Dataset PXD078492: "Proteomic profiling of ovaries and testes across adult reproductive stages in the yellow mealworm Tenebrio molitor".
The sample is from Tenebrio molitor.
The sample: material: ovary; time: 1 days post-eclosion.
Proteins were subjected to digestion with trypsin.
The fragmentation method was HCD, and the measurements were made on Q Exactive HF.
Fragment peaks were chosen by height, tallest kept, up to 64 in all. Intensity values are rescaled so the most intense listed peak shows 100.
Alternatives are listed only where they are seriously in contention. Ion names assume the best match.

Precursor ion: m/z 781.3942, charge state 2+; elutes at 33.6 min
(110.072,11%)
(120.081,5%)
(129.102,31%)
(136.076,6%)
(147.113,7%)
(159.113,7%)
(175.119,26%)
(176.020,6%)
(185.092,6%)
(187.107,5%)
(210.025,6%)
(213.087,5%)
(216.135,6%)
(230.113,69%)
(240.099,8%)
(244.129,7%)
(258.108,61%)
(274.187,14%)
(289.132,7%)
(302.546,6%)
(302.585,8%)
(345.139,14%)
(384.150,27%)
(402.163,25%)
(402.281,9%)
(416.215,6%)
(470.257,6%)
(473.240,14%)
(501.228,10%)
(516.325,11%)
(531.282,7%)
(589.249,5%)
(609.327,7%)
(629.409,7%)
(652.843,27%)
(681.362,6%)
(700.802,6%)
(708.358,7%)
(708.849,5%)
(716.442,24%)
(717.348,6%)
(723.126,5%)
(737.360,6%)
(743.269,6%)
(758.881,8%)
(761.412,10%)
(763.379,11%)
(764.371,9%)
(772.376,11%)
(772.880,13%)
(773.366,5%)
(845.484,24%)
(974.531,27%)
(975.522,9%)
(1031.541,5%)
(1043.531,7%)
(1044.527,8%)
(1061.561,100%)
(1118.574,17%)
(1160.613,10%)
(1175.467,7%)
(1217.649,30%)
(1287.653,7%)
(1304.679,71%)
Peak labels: 175.119: y_1 +R, 274.187: y_2 +V, 402.281: y_3 +K, 516.325: y_4 +N, 629.409: y_5 +L, 716.442: y_6 +S, 845.484: y_7 +E, 974.531: y_8 +E, 1061.561: y_9 +S, 531.282: y_9++, 1217.649: y_11 +GV, 609.327: y_11++, 1304.679: y_12 +S, 652.843: y_12++, 258.108: b_2 +[Carbamidomethyl]-AE, 345.139: b_3 +S, 402.163: b_4 +G, 501.228: b_5 +V, 1044.527: y_9-NH3, 1287.653: y_12-NH3, 708.358: y_13-H2O++, 708.849: y_13-NH3++, 240.099: b_2-H2O, 384.150: b_4-H2O, 230.113: a_2, 772.880: precursor-NH3++, 159.113: int. VS-CO, 187.107: int. VS, 244.129: int. SGV
Peptide call: [Carbamidomethyl]-AESGVSEESLNKVR (possible, 55%) / AE[Carbamidomethyl]SGVSEESLNKVR (unlikely, 15%) / other (unlikely, 30%)